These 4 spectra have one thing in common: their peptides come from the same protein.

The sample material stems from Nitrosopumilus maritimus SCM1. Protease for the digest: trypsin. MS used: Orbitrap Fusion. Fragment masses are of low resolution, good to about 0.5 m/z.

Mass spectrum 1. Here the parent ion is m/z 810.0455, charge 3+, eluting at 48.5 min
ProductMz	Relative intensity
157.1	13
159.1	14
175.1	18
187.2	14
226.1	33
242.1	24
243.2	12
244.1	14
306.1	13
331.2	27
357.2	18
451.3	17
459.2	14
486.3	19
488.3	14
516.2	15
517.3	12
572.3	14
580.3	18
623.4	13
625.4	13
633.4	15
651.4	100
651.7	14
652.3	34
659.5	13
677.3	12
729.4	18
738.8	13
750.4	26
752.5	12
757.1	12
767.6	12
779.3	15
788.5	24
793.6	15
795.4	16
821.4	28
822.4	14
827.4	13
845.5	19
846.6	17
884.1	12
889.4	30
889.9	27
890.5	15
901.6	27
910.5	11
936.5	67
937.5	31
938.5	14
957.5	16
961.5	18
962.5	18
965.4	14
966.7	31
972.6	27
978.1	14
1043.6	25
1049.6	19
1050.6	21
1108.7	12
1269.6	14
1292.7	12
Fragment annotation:
mz,ion
175.1,y1
451.3,y3
226.1,y3++
580.3,y4
750.4,y6
821.4,y7
936.5,y8
1049.6,y9
1292.7,y11
795.4,b13-H2O++
623.4,a5
633.4,b5-H2O or y5-H2O
651.4,y5 or b5
889.4,y15++ or b15++
822.4,y7 isotope
937.5,y8 isotope
ID: YKDMIPQMENELDAVAEFER
Match confidence: 0.99

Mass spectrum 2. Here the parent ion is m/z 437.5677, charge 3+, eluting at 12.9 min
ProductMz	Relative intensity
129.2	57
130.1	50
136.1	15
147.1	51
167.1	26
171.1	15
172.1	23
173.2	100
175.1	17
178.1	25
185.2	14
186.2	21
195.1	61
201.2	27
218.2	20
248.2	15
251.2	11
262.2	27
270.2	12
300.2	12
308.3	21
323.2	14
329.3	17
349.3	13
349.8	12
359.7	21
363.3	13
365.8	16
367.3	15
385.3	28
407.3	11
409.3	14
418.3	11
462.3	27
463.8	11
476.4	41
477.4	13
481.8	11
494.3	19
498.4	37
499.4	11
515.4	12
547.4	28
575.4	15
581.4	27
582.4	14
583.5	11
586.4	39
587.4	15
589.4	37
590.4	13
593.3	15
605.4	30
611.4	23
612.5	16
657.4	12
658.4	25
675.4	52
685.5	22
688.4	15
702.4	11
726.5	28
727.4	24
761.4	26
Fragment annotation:
mz,ion
147.1,y1
218.2,y2
418.3,y4
581.4,y5
359.7,y6++
409.3,y7++
195.1,b2
308.3,b3
494.3,b5
593.3,b6
365.8,b7++
547.4,b10++
129.2,y1-H2O
167.1,a2
136.1,Imm-Y
582.4,y5 isotope
ID: GHLADVHYSIAK
Match confidence: 0.99

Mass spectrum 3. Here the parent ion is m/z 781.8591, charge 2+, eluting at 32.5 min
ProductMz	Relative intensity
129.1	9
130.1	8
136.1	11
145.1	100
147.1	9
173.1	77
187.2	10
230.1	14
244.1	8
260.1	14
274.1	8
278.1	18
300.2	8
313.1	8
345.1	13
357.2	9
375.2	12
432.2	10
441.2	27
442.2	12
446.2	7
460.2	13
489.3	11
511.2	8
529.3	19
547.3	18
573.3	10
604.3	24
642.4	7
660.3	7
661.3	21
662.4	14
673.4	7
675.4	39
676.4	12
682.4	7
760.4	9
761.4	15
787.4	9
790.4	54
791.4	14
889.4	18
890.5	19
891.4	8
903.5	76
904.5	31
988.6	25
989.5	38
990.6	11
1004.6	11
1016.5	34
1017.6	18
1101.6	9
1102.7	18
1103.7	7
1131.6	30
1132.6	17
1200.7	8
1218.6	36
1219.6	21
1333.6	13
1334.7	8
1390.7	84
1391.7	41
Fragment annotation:
mz,ion
147.1,y1
278.1,y2
441.2,y3
604.3,y4
675.4,y5
790.4,y6
903.5,y7
1016.5,y8
1131.6,y9
1218.6,y10
1333.6,y11
1390.7,y12
173.1,b2
230.1,b3
345.1,b4
432.2,b5
547.3,b6
660.3,b7
129.1,y1-H2O
260.1,y2-H2O
1200.7,y10-H2O
529.3,b6-H2O
642.4,b7-H2O
145.1,a2
136.1,Imm-Y
676.4,y5 isotope
791.4,y6 isotope
904.5,y7 isotope
1017.6,y8 isotope
1132.6,y9 isotope
1219.6,y10 isotope
1334.7,y11 isotope
1391.7,y12 isotope
ID: TAGDSDILDAYYMK
Match confidence: 0.99

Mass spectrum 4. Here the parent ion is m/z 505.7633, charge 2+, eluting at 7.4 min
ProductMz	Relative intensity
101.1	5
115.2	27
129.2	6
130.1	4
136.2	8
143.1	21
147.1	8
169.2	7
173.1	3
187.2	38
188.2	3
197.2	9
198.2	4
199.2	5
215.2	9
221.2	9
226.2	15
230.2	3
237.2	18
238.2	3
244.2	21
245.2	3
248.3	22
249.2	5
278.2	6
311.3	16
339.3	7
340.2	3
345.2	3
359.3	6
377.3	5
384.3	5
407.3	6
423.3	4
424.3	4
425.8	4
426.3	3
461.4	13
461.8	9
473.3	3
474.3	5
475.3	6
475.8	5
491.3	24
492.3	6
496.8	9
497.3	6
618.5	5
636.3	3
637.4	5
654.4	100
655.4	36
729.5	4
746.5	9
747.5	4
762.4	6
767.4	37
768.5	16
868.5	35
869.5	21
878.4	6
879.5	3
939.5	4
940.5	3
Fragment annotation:
mz,ion
147.1,y1
248.3,y2
377.3,y3
491.3,y4
654.4,y5
767.4,y6
384.3,y6++
868.5,y7
939.5,y8
143.1,b2
244.2,b3
129.2,y1-H2O
230.2,y2-H2O
359.3,y3-H2O
473.3,y4-H2O
474.3,y4-NH3
237.2,y4-H2O++
636.3,y5-H2O
637.4,y5-NH3
461.4,y8-H2O++
226.2,b3-H2O
339.3,b4-H2O
115.2,a2
496.8,precursor-H2O++
136.2,Imm-Y
655.4,y5 isotope
768.5,y6 isotope
869.5,y7 isotope
940.5,y8 isotope
ID: AATLYNETK
Match confidence: 0.99

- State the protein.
  H(+)-transporting two-sector ATPase (Nmar_1700, A9A2R9).

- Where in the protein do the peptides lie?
  GHLADVHYSIAK (67-78), TAGDSDILDAYYMK (79-92), AATLYNETK (160-168), YKDMIPQMENELDAVAEFER (263-282).

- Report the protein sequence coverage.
  The covered part amounts to 55 of 344 residues (16%).